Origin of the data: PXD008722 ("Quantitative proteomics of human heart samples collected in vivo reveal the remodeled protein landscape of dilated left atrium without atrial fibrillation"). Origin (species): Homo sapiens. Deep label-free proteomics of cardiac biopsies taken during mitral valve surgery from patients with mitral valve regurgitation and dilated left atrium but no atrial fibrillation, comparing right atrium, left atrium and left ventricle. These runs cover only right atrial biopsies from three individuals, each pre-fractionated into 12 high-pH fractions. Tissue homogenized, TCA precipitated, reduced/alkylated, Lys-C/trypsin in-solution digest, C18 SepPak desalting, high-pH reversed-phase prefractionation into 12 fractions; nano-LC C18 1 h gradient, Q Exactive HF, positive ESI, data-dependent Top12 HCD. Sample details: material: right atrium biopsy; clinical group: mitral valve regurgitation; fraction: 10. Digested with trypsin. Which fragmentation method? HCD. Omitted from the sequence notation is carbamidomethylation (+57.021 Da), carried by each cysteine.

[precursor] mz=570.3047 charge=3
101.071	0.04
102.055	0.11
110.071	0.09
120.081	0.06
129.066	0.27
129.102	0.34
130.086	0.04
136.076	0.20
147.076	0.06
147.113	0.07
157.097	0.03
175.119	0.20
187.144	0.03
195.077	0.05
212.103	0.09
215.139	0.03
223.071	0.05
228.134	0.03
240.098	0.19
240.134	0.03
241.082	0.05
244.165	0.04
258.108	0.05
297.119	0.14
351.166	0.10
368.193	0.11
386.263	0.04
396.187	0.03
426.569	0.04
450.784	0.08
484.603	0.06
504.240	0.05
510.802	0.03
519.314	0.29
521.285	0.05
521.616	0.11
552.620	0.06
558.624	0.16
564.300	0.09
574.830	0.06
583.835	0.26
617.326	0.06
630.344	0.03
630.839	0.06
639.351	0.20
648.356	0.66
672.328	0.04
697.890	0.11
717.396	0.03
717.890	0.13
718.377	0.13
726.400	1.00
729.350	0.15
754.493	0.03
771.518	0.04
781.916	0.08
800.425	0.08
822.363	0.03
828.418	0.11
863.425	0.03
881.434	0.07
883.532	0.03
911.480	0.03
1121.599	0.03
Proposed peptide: EQGVEEHETLLLRR (prob. 99%)
Formula: C72H121N23O25
Calculated mass: 1707.8904 Da
Precursor error: +1.1 ppm
Cleavages seen: 8 of 13
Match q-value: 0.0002
Protein: Talin-1 (TLN1, Q9Y490)
Residues: 182-195
Measured neutral mass: 1707.892 Da
Order taken from the database: E1-Q2, T9-R13
Fragment ions:
175.119 → y1
771.518 → y6
386.263 → y6 2+
450.784 → y7 2+
519.314 → y8 2+
583.835 → y9 2+
648.356 → y10 2+
697.890 → y11 2+
726.400 → y12 2+
484.603 → y12 3+
258.108 → b2
754.493 → y6-NH3
883.532 → y7-NH3
510.802 → y8-NH3 2+
574.830 → y9-H2O 2+
639.351 → y10-H2O 2+
717.396 → y12-H2O 2+
717.890 → y12-NH3 2+
781.916 → y13-NH3 2+
240.098 → b2-H2O
241.082 → b2-NH3
297.119 → b3-H2O
396.187 → b4-H2O
102.055 → a1
564.300 → precursor-H2O 3+
129.102 → GV-CO internal
157.097 → GV internal
187.144 → TL-CO internal
215.139 → TL internal
101.071 → imm(Q)
110.071 → imm(H)